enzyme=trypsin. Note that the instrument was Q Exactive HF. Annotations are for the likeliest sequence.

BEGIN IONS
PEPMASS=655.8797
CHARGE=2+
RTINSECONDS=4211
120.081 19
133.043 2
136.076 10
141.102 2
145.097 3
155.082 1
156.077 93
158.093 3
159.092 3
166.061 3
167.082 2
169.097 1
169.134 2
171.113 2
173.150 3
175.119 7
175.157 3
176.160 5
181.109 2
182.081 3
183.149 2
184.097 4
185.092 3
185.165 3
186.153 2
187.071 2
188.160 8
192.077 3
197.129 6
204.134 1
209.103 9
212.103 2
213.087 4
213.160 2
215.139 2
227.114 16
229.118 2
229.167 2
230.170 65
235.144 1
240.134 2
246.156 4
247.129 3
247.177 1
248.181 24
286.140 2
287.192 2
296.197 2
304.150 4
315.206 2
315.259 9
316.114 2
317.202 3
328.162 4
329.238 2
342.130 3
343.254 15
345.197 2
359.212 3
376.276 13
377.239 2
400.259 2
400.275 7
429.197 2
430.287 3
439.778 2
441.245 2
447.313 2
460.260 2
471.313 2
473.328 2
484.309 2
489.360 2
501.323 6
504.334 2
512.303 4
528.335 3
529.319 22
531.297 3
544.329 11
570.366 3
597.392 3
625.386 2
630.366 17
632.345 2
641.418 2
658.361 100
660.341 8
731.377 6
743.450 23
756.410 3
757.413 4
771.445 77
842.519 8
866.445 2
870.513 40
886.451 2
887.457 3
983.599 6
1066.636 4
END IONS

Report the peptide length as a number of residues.
10 residues.

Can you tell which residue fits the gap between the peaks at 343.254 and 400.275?
The gap equals 57.021 and corresponds to glycine (G), which has a residue mass of 57.021.

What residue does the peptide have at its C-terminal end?
H (histidine).

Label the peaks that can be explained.
156.08 = y1 +H | 227.11 = y2 +A | 328.16 = y3 +T | 441.25 = y4 +I | 343.25 = b1 +(tmt)-I | 400.28 = b2 +G | 529.32 = b3 +E | 658.36 = b4 +E | 771.45 = b5 +I | 870.51 = b6 +V | 983.60 = b7 +I | 209.10 = y2-H2O | 1066.64 = b8-H2O | 315.26 = a1 | 501.32 = a3 | 630.37 = a4 | 743.45 = a5 | 842.52 = a6 | 185.17 = int(IV-CO) | 187.07 = int(GE) | 197.13 = int(IT-H2O) | 213.16 = int(IV) | 215.14 = int(IT) | 316.11 = int(GEE) | 429.20 = int(GEEI) | 230.17 = intact tag

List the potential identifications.
(tmt)-IGEEIVITAH
How sure: secure, 99%

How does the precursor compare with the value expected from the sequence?
Error in ppm: +0.3 (calculated m/z 655.8795).

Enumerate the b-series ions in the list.
b1, b2, b3, b4, b5, b6 and b7.

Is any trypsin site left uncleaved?
No site was missed.

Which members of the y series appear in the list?
y1, y2, y3 and y4.